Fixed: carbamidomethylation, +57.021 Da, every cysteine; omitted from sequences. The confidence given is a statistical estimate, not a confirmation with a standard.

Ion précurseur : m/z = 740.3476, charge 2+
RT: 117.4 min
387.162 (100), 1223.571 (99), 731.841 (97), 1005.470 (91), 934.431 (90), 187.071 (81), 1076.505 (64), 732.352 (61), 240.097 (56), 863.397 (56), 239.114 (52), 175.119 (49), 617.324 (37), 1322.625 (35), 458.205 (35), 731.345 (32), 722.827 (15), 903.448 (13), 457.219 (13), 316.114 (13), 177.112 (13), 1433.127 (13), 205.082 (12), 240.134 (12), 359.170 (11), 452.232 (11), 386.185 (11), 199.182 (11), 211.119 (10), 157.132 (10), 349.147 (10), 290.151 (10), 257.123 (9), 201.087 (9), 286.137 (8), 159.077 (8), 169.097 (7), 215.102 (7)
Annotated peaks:
- b3-17, 387.162
- y11, 1223.571
- precursor-17^2, 731.841
- y9, 1005.470
- y8, 934.431
- y10, 1076.505
- y6, 732.352
- b2-17, 240.097
- y7, 863.397
- b2-18, 239.114
- y1, 175.119
- y5, 617.324
- b4-17, 458.205
- precursor-18^2, 731.345
- b4-18, 457.219
- b3-18, 386.185
- FAA internal, 290.151
- b2, 257.123
Putative IDs:
1) QQFAAAMDEELAR (prob. 99%)
Modifications: none
Elemental formula: C62H98N18O22S
Explained intensity: 76%
Cleavages seen: 8 of 12
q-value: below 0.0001
Protein match: RNA polymerase-associated protein RapA (rapA, Q9HYT6)
Residues: 892-904
Taxon: Pseudomonas aeruginosa
Stretches of unproven order: E9-A12

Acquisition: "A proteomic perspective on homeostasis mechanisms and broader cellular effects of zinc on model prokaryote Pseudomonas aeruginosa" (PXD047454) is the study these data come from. The sample was obtained from Pseudomonas aeruginosa PAO1. Cell pellets lysed in HEPES/SDS, benzonase, DTT/iodoacetamide, magnetic bead (SP3-like) clean-up, trypsin digestion; C18 nanoLC 240-min gradient on Q Exactive, DDA top10 and DIA 24 m/z windows. Conditions of this sample: material: cells; medium: M9 minimal medium; time: 16 h (mid-log phase). Proteolysis was carried out with trypsin. Acquired on Q Exactive.